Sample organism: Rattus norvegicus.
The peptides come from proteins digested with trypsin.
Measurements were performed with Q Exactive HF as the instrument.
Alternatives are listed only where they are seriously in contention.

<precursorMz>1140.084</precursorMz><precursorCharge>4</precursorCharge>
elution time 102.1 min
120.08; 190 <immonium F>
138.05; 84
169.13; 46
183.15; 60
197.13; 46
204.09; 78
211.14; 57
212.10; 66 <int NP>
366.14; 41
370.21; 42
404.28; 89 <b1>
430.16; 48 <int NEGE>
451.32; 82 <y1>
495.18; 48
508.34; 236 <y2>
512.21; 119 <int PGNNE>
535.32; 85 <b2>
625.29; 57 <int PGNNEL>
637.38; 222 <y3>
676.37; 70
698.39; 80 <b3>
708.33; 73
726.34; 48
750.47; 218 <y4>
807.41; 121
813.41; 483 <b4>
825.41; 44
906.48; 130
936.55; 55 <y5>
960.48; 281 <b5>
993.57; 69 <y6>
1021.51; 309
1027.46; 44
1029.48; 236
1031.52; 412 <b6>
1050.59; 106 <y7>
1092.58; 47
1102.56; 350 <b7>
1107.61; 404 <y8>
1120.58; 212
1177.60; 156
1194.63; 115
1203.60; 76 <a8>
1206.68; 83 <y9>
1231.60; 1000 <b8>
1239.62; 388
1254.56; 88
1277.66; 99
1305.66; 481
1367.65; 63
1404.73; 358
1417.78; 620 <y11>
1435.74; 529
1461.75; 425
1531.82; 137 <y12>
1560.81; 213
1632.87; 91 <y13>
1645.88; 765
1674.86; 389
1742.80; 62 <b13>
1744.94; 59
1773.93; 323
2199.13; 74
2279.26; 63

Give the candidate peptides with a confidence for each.
[TMTpro]-VMYDFAAEPGNNELTVNEGEIITITNPNVGGGWLEGK[TMTpro]
Probability correct: 99%

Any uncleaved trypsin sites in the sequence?
Zero missed sites.

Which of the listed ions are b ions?
b1, b2, b3, b4, b5, b6, b7, b8 and b13.